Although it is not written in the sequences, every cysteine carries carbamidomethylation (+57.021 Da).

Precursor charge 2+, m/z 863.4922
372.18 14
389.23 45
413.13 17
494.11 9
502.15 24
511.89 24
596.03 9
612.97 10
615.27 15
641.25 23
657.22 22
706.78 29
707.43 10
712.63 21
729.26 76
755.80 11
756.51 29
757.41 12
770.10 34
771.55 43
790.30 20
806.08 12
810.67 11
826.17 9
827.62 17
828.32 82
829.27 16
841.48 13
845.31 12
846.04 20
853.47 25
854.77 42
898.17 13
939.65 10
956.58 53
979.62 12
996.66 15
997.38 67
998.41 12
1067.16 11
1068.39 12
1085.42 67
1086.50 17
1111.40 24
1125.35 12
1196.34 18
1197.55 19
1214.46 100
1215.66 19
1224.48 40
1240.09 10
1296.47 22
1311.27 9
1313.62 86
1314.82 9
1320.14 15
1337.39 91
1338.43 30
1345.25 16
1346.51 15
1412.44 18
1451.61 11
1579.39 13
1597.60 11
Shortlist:
1) ALEVVEEKVNLINQK, probability 99%
PTMs: none
Molecular formula: C76H132N20O25
Precursor error: +1.5 ppm
Explained intensity: 60%
Bond coverage: 13 of 14
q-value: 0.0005
Neutral mass: 1724.970 Da
Stretches of unproven order: A1-L2
Assigned peaks: 389.23 (y3+ +NQK), 502.15 (y4+ +I), 615.27 (y5+ +L), 729.26 (y6+ +N), 828.32 (y7+ +V), 956.58 (y8+ +K), 1085.42 (y9+ +E), 1214.46 (y10+ +E), 1313.62 (y11+ +V), 657.22 (y11++), 706.78 (y12++ +V), 771.55 (y13++ +E), 413.13 (b4+), 641.25 (b6+ +VE), 770.10 (b7+ +E), 997.38 (b9+ +KV), 1111.40 (b10+ +N), 1224.48 (b11+ +L), 1451.61 (b13+ +IN), 790.30 (b14++ +Q), 494.11 (b5-H2O+), 854.77 (parent-H2O++), 829.27 (y7+ M+1), 998.41 (b9+ M+1), 1086.50 (y9+ M+1)

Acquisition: The sample was obtained from Trichococcus patagoniensis. Sample details: strain: DSM 18806T; material: cells; treatment: growth at 30 °C; extract: French press lysate, in-gel tryptic digest; fraction: gel slice b. The proteins were cleaved with trypsin. Fragmentation was carried out by CID, with LTQ Orbitrap as the instrument. Low-resolution MS/MS; allow 0.5 m/z on fragment masses.